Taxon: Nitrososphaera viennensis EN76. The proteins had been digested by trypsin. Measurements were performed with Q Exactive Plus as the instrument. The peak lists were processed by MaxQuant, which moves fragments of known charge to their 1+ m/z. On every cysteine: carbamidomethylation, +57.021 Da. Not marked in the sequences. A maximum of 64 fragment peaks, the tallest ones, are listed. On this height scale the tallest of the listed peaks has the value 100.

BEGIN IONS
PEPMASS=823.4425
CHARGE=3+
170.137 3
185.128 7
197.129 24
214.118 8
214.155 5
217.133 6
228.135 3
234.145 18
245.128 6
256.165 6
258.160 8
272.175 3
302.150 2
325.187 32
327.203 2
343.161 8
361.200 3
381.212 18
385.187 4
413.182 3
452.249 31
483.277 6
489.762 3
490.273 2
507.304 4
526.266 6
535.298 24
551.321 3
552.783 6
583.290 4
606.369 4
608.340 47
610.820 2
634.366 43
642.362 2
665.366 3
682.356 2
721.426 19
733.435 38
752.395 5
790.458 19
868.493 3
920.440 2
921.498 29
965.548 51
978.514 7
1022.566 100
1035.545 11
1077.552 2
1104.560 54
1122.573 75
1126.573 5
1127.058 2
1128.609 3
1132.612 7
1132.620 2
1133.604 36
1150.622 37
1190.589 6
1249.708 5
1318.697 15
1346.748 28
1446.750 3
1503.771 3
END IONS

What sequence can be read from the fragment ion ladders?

The uncharged mass of the precursor at m/z 823.4425 (3+) is 2467.306 Da.

y series, C-terminal residue first, counted from water plus a proton (19.018):
y2 234.145: +215.127 = possibly K + S
y3 381.212: +147.067 = F
y4 452.249: +71.037 = A
y5 551.321: +99.072 = V
y6 608.340: +57.019 = G
y7 721.426: +113.086 = L/I
y8 868.493: +147.067 = F
y9 965.548: +97.055 = P
y10 1022.566: +57.018 = G
y11 1150.622: +128.056 = Q
y13 1346.748: +196.126 = possibly P + V
From the last y ion up to MH+: 1121.56 = a gap, not read here

The b ladder begins at 1.007 (a proton) and is read from the N-terminus:
b2 185.128: +184.121 = possibly A + L/I
b3 256.165: +71.037 = A
b4 327.203: +71.038 = A
b6 535.298: +208.095 = possibly A + H
b7 634.366: +99.068 = V
b8 733.435: +99.069 = V
b9 790.458: +57.023 = G
b10 921.498: +131.040 = M
b11 978.514: +57.016 = G
b12 1035.545: +57.031 = G
b13 1122.573: +87.028 = S
b15 1318.697: +196.124 = possibly P + V
b16 1446.750: +128.053 = Q
b17 1503.771: +57.021 = G

Combined: [184.121]AA[208.095]VVGMGGS[196.124]QGPFLGVAF[215.127]. These steps give only the mass of each gap. I and L are not distinguished.

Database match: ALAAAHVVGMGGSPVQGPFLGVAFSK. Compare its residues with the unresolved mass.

184.121 Da is AL, whose residues add up to 184.121.
208.095 Da is AH, whose residues add up to 208.096.
196.124 Da is PV, whose residues add up to 196.121.
215.127 Da is SK, whose residues add up to 215.127.
Whole peptide: calculated 2467.305 Da, measured 2467.306.

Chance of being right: 99%
Interpreted peaks: 234.145 -> y2 +SK | 381.212 -> y3 +F | 452.249 -> y4 +A | 551.321 -> y5 +V | 608.340 -> y6 +G | 721.426 -> y7 +L | 868.493 -> y8 +F | 965.548 -> y9 +P | 483.277 -> y9^2+ | 1022.566 -> y10 +G | 1150.622 -> y11 +Q | 1346.748 -> y13 +PV | 185.128 -> b2 +AL | 256.165 -> b3 +A | 327.203 -> b4 +A | 535.298 -> b6 +AH | 634.366 -> b7 +V | 733.435 -> b8 +V | 790.458 -> b9 +G | 921.498 -> b10 +M | 978.514 -> b11 +G | 489.762 -> b11^2+ | 1035.545 -> b12 +G | 1122.573 -> b13 +S | 1318.697 -> b15 +PV | 1446.750 -> b16 +Q | 1503.771 -> b17 +G | 752.395 -> b17^2+ | 1132.612 -> y11-18 | 1133.604 -> y11-17 | 665.366 -> y13-17^2+ | 1104.560 -> b13-18 | 552.783 -> b13-18^2+ | 507.304 -> a6 | 606.369 -> a7 | 197.129 -> int. PV | 214.118 -> int. AAA | 217.133 -> int. PF-28 | 228.135 -> int. VQ | 245.128 -> int. PF | 302.150 -> int. GPF | 325.187 -> int. PVQ